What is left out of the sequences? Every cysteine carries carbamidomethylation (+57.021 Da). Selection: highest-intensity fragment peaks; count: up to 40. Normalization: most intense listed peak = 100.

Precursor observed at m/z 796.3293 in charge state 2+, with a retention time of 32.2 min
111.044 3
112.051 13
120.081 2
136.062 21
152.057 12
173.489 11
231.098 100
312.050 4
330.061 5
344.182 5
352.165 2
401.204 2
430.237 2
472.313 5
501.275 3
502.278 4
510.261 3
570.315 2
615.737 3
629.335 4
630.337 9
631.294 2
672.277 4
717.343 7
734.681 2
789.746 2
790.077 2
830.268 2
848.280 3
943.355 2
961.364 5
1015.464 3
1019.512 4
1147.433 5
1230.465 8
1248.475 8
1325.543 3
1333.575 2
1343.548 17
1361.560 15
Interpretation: EESEEDELGETLPD
Conf.: strong
Other possibilities: nothing close
Mods: none; Molecular formula: C64H98N14O33; Mass error: +1.2 ppm; From protein: Nestin (NES, P48681); Position in protein: 1284-1297; Order taken from the database: S3-E7, G9-E10, P13-D14
Peak labels:
111.044 3 n/a
112.051 13 n/a
120.081 2 n/a
136.062 21 n/a
152.057 12 n/a
173.489 11 n/a
231.098 100 y2
312.050 4 n/a
330.061 5 n/a
344.182 5 y3
352.165 2 n/a
401.204 2 int. LGET
430.237 2 n/a
472.313 5 n/a
501.275 3 n/a
502.278 4 n/a
510.261 3 n/a
570.315 2 n/a
615.737 3 n/a
629.335 4 n/a
630.337 9 n/a
631.294 2 y6
672.277 4 n/a
717.343 7 n/a
734.681 2 n/a
789.746 2 n/a
790.077 2 n/a
830.268 2 b7-H2O
848.280 3 b7
943.355 2 b8-H2O
961.364 5 b8
1015.464 3 n/a
1019.512 4 n/a
1147.433 5 b10
1230.465 8 b11-H2O
1248.475 8 b11
1325.543 3 n/a
1333.575 2 y12
1343.548 17 b12-H2O
1361.560 15 b12

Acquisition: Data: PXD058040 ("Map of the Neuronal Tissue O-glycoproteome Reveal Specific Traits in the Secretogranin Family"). The sample originates from Homo sapiens. Serum-free conditioned medium was reduced, alkylated and trypsin-digested. GAG-glycopeptides were enriched by SAX, desalted, and depolymerised with chondroitinase ABC and/or heparinase II/III. Samples were run by nanoLC C18 on an Orbitrap Fusion in positive mode with stepped-energy HCD (20–40%). Digestion was done with trypsin. The spectra come from Orbitrap Fusion, and fragmentation was by HCD.